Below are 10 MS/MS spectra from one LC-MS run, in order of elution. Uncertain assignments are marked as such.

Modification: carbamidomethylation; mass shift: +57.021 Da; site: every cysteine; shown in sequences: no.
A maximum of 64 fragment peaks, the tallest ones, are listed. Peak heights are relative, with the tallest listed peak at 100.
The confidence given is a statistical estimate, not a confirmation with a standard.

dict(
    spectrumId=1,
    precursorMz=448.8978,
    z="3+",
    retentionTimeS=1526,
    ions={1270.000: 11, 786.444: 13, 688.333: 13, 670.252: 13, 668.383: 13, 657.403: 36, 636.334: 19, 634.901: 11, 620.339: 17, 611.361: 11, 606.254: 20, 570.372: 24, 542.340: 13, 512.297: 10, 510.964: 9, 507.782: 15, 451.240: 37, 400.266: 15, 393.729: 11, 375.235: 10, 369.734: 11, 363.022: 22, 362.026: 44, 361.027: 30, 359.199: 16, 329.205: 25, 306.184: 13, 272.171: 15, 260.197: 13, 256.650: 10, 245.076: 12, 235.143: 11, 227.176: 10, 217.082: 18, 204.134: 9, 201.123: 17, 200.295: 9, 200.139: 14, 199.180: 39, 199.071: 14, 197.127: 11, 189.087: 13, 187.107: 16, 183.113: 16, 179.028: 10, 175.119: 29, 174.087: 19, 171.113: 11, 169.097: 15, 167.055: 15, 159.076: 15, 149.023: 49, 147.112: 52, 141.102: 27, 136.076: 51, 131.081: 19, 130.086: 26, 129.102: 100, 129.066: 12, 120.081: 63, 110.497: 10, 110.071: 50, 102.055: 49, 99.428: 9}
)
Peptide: NSELDESGIKPR, confident, 99%
What each peak is: E immonium at 102.055; a2 at 174.087; y1 at 175.119; y2 at 272.171; y6++ at 329.205; y7++ at 393.729; y3 at 400.266; y8++ at 451.240; y9++ at 507.782; y5 at 570.372; y6 at 657.403; y7 at 786.444

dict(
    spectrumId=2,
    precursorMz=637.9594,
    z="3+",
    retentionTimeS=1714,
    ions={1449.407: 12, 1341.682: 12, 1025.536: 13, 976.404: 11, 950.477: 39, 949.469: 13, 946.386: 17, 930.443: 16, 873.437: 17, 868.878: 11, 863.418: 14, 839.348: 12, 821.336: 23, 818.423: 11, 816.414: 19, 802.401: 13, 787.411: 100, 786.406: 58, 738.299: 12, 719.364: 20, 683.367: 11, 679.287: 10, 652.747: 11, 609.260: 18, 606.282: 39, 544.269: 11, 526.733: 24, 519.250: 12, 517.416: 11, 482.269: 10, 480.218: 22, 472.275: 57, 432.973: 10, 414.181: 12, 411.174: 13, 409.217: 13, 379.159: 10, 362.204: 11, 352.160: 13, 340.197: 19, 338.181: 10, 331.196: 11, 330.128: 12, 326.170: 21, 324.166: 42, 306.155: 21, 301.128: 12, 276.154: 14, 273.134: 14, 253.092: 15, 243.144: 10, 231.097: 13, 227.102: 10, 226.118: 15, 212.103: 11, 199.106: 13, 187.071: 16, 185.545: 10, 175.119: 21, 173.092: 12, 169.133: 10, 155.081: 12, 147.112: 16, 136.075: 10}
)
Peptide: HDVQEETAAEEEAPVEK with an M+1 precursor, confident, 99%
What each peak is: y1 at 147.112; b2 at 253.092; y2 at 276.154; a3 at 324.166; PVE internal at 326.170; AEE internal at 330.128; b3 at 352.160; b7-H2O++ at 411.174; y4 at 472.275; b4 at 480.218; b5 at 609.260; b6 at 738.299; b7-H2O at 821.336; b7 at 839.348; y8 at 930.443

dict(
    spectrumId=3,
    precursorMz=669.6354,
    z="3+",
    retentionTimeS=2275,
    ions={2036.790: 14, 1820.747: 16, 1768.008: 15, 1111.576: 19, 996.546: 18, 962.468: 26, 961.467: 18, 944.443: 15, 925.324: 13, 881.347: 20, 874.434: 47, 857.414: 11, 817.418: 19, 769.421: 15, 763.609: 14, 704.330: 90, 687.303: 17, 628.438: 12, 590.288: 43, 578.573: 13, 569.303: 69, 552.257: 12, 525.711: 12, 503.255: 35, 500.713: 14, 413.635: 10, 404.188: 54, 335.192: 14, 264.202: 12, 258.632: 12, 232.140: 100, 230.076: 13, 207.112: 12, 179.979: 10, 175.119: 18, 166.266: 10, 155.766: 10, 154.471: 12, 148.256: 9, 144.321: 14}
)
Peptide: N(deam)SHNRSDSFSGINSVGDGR, possible, 55%; alternatively NSHN(deam)RSDSFSGINSVGDGR, unlikely, 30%
What each peak is (first sequence): y1 at 175.119; GDG internal at 230.076; y2 at 232.140; y4 at 404.188; y5 at 503.255; y6 at 590.288; y7-NH3 at 687.303; y7 at 704.330; y8 at 817.418; y9-NH3 at 857.414; y9 at 874.434; b8-H2O at 881.347; y10-NH3 at 944.443; y10 at 961.467

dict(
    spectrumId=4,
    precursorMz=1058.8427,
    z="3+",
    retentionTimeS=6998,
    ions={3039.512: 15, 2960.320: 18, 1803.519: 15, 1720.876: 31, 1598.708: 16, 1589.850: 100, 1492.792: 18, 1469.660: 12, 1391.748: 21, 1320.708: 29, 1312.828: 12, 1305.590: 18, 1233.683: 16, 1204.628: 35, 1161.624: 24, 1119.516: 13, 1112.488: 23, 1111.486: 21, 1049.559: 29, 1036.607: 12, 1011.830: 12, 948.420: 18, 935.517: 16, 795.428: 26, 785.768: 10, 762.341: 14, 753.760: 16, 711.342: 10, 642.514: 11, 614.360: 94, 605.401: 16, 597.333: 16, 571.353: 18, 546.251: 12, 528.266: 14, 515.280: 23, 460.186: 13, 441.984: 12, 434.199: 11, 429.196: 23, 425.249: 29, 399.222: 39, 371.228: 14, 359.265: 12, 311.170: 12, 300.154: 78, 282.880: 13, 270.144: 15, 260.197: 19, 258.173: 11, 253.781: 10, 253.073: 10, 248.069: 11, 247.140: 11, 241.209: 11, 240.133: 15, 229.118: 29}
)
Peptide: KGETVSCWYTGSLEDGTVFDTN(deam)IPAAARK, likely, 65%; alternatively other, unlikely, 35%
What each peak is: b5 at 515.280; b7 at 762.341; b8 at 948.420; b9 at 1111.486; b9 isotope at 1112.488; y11 at 1204.628; b13 at 1469.660; b14 at 1598.708

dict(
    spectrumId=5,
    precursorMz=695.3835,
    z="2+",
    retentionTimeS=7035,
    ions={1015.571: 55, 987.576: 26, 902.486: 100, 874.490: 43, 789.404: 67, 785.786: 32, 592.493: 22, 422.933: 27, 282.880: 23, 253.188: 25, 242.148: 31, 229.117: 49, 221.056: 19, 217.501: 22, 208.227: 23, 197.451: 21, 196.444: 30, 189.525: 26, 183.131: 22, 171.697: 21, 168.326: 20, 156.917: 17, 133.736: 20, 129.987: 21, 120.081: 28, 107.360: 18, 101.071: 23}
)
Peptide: no reliable match

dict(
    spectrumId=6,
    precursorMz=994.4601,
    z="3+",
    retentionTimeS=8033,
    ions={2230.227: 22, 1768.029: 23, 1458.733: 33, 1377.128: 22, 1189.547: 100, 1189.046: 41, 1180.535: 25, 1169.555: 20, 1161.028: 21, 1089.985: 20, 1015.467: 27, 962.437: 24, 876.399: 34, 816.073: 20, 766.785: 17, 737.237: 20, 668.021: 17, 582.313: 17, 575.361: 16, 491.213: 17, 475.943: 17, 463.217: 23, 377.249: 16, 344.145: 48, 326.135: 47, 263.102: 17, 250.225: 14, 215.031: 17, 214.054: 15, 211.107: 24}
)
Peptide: EVDFIGAAEACRGEIN(deam)SWVEQQTENK, likely, 70%; alternatively other, unlikely, 30%
What each peak is: b2-H2O at 211.107; DF internal at 263.102; b3-H2O at 326.135; b3 at 344.145; a4 at 463.217; b4 at 491.213; y7 at 876.399; y18++ at 1089.985; y20++ at 1161.028; y21-H2O++ at 1180.535; y21++ at 1189.547; y24++ at 1377.128

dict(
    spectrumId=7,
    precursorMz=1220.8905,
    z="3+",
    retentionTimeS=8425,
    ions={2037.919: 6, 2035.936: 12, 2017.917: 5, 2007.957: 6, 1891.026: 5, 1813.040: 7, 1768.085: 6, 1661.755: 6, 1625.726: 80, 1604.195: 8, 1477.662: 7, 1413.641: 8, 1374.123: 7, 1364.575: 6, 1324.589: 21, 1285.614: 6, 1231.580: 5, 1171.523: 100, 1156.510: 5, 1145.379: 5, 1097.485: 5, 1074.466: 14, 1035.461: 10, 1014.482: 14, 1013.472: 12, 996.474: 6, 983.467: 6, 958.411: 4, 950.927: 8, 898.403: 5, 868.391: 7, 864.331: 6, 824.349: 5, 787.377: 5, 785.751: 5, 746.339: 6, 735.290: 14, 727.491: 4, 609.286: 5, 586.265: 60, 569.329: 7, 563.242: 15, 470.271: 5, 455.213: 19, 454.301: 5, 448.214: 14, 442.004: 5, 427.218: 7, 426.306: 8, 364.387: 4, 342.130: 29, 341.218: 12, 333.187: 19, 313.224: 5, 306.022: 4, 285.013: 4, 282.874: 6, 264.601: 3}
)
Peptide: LGLGIDDDDVPVEEATSTSVPDEIPPLEGDDDASR + a sodium ion in place of a proton (+21.982 Da) (site open), possible, 40%; alternatively other, possible, 60%
What each peak is: a4 at 313.224; y3 at 333.187; b4 at 341.218; PDE internal at 342.130; a5 at 426.306; y4 at 448.214; b5 at 454.301; PDEI internal at 455.213; y5 at 563.242; b6 at 569.329; y11++ at 586.265; PPLEGD internal at 609.286; y7 at 735.290; y8 at 864.331; b10 at 1013.472; b10 isotope at 1014.482; y10 at 1074.466; y11 at 1171.523; y25++ at 1324.589; y26++ at 1374.123; y13 at 1413.641; y30++ at 1604.195; y15 at 1625.726; b16 at 1661.755; b20-H2O at 2017.917; b20 at 2035.936

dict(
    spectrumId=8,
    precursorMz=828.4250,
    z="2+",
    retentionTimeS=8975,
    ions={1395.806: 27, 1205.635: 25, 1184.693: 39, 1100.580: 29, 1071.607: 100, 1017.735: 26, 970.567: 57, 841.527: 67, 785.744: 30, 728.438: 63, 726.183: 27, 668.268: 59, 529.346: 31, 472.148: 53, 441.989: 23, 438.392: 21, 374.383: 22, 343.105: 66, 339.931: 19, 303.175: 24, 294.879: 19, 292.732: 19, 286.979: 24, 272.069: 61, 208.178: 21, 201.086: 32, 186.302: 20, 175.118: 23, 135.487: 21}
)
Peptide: CQ(-nh3)AELTELAQLIQR, likely, 75%; alternatively other, unlikely, 25%
What each peak is: y1 at 175.118; AE internal at 201.086; b2 at 272.069; y2 at 303.175; b3 at 343.105; b4 at 472.148; y4 at 529.346; b6-H2O at 668.268; y6 at 728.438; y7 at 841.527; y8 at 970.567; y9 at 1071.607; y10 at 1184.693

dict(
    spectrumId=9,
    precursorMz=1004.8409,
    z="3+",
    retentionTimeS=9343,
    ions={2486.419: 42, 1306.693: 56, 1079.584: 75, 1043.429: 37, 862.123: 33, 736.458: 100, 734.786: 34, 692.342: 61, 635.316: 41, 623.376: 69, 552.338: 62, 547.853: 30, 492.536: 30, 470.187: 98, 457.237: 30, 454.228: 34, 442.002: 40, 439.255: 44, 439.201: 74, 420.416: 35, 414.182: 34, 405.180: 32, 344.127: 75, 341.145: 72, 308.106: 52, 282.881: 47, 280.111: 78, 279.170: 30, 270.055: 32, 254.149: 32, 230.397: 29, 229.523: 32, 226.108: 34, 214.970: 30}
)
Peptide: LPIIDIAPMDVGAPDQEFGVEIGPVCFL, probable, 85%; alternatively other, unlikely, 15%
What each peak is: GPV internal at 254.149; y2 at 279.170; PDQ internal at 341.145; PMD internal at 344.127; GPVC internal at 414.182; y3 at 439.201; PIID internal at 439.255; PDQE internal at 470.187; b5 at 552.338; PIIDIA internal at 623.376; y5 at 635.316; y6 at 692.342; b7 at 736.458; b10 at 1079.584; b13 at 1306.693

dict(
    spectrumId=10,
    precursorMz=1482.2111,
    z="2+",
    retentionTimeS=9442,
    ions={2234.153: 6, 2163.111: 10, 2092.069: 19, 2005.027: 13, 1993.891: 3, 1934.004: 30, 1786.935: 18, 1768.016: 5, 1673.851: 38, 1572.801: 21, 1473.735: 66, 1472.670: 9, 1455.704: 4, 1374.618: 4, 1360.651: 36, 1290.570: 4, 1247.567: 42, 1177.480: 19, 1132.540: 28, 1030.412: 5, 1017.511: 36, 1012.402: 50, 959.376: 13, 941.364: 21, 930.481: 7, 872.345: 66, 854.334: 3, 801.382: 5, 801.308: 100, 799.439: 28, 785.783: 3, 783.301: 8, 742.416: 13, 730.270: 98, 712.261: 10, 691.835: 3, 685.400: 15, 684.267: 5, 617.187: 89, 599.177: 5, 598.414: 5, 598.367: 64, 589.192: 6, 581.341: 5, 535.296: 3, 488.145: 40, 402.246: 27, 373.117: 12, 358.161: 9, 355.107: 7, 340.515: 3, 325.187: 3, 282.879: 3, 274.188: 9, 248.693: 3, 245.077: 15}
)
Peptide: CTQ(-nh3)DELAASAFLTVLLDDSMGGSPVQVR, likely, 75%; alternatively other, unlikely, 25%
What each peak is: DE internal at 245.077; y2 at 274.188; PVQ internal at 325.187; b3-H2O at 355.107; DEL internal at 358.161; b3 at 373.117; y3 at 402.246; b4 at 488.145; y5-NH3 at 581.341; a5 at 589.192; y5 at 598.367; b5-H2O at 599.177; b5 at 617.187; y6 at 685.400; b6-H2O at 712.261; b6 at 730.270; y7 at 742.416; b7-H2O at 783.301; y8 at 799.439; b7 at 801.308; b8-H2O at 854.334; b8 at 872.345; y9 at 930.481; b9-H2O at 941.364; b9 at 959.376; b10-H2O at 1012.402; y10 at 1017.511; b10 at 1030.412; y11 at 1132.540; b11 at 1177.480; y12 at 1247.567; b12 at 1290.570; y13 at 1360.651; b14-H2O at 1472.670; y14 at 1473.735; y15 at 1572.801; y16 at 1673.851; y17 at 1786.935; y18 at 1934.004; y19 at 2005.027; y20 at 2092.069; y21 at 2163.111; y22 at 2234.153

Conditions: Sample: Sparus aurata. The sample: material: skin mucus; treatment: hypoxia. Digestion of the proteins employed trypsin. Measured on Q Exactive.